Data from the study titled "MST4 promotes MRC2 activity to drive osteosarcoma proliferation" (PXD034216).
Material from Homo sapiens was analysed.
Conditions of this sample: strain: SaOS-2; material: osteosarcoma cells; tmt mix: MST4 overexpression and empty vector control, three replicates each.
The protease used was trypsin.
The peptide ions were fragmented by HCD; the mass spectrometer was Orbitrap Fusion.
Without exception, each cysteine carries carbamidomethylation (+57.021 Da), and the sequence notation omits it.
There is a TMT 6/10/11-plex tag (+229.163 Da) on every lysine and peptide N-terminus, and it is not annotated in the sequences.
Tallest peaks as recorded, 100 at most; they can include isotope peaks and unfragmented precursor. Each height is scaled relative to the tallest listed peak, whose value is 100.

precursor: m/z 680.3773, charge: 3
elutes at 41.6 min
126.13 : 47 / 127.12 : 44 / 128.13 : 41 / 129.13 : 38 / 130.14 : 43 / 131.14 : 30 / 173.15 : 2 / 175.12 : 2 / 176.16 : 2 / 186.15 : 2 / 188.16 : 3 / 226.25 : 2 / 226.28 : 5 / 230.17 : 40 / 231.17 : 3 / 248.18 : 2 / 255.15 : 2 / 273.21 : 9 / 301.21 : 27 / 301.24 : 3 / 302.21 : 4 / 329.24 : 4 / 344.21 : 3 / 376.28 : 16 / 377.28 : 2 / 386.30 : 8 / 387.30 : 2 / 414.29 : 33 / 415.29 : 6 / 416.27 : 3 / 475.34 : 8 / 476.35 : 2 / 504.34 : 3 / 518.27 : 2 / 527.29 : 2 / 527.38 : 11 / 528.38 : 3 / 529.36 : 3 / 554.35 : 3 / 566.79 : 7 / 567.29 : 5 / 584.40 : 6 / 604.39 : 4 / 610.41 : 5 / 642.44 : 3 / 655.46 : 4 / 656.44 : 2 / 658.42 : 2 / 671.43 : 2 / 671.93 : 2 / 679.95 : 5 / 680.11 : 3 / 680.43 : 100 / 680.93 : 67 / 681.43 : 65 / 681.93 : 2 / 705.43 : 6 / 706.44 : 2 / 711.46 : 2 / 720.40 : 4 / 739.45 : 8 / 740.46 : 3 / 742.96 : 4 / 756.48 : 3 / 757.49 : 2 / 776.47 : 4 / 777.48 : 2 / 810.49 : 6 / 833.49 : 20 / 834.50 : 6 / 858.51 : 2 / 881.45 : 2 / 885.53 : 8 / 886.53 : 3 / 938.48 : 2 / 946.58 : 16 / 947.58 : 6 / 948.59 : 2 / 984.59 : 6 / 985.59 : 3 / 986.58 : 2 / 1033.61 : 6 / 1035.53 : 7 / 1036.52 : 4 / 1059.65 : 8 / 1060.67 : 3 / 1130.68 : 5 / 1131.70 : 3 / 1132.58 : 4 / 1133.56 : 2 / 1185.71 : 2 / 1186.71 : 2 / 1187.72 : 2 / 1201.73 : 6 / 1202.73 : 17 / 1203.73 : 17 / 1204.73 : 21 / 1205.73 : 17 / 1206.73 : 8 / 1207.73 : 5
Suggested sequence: ALPVEAPPPGPEGAPSAPR - very strong, 99%
Molecular formula: C89[13C]4H148N23[15N]O27; Precursor mass error: +2.5 ppm; Matched intensity: 43%; Cleavages seen: 11 of 18; From protein: Protein adenylyltransferase SelO, mitochondrial (SELENOO, Q9BVL4); Taxon: Homo sapiens; Order not fixed by the main ion series: P3-V4, P11-A14, P15-P18
Assignments: 126.13 reporter; 127.12 reporter; 128.13 reporter; 129.13 reporter; 130.14 reporter; 131.14 reporter; 175.12 y(1); 230.17 tag ion; 231.17 tag ion+i; 255.15 y(2)-NH3; 273.21 a(1); 301.21 b(1); 302.21 b(1)+i; 386.30 a(2); 387.30 a(2)+i; 414.29 b(2); 415.29 b(2)+i; 518.27 y(11)^2; 527.29 y(5); 566.79 y(12)^2; 567.29 y(12)^2+i; 610.41 b(4); 711.46 a(5); 739.45 b(5); 740.46 b(5)+i; 810.49 b(6); 881.45 y(9); 938.48 y(10); 1035.53 y(11); 1036.52 y(11)+i; 1132.58 y(12)